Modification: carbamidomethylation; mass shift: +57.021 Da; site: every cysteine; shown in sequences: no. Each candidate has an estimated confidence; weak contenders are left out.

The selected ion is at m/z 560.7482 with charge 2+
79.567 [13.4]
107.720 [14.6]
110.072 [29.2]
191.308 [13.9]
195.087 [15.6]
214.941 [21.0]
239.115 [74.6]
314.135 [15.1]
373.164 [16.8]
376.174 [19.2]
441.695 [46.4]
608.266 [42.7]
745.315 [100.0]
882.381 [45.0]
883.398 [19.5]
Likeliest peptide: THHHLCCR
Match probability: 90%
Close rivals: -
Precursor mass error: +0.4 ppm
Backbone bonds with an ion: 3 of 7
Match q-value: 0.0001
Observed mass: 1119.482 Da
Residues the ladder does not order: T1-H2, L5-R8
Explained peaks:
mz,ion
110.072,H immonium
239.115,b2
373.164,y5^2
376.174,b3
441.695,y6^2
608.266,y4
745.315,y5
882.381,y6

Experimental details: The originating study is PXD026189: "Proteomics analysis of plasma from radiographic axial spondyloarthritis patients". The sample analysed here came from Homo sapiens. The sample: material: depleted plasma; treatment: adalimumab; clinical group: axial spondyloarthritis, non-responder. Protease used: trypsin. MS instrument: Q Exactive HF.